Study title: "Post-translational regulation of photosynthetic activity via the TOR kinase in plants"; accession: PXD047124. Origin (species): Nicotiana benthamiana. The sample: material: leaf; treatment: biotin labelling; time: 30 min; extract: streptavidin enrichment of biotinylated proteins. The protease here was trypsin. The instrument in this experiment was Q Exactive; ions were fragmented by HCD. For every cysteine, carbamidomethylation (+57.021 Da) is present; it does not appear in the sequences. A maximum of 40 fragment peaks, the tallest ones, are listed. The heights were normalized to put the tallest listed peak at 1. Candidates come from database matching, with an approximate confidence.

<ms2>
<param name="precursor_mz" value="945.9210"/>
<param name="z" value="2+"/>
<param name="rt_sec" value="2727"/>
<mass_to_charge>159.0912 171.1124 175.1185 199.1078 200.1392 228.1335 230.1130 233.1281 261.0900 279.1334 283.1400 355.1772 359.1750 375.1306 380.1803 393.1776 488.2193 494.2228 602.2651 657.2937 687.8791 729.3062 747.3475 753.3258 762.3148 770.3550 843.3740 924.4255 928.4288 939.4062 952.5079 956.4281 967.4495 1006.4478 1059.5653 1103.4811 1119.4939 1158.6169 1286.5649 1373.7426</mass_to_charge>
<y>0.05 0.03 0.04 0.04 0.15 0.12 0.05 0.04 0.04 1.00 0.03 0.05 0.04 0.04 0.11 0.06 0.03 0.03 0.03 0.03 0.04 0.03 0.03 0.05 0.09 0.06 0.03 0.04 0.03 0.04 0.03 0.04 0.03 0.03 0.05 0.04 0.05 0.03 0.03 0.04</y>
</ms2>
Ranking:
1) NIMENPAWYTQYTPY (prob. 0.99)
Calculated mass: 1889.8294 Da; Error: -1.1 ppm; Bonds covered: 9 of 14; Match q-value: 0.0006
Fragment matches:
immonium W: 159.09
internal TP-CO: 171.11
internal TP: 199.11
a2: 200.14
b2: 228.13
internal TQ: 230.11
internal ME: 261.09
y2: 279.13
internal NPA: 283.14
internal PAW: 355.18
b3: 359.18
internal MEN: 375.13
y3: 380.18
internal YTQ: 393.18
b4: 488.22
internal TQYT: 494.22
b5: 602.27
internal PAWYTQ: 747.35
b7-NH3: 753.33
b7: 770.36
a8: 928.43
b8-NH3: 939.41
b8: 956.43
y8-H2O: 1103.48
b9: 1119.49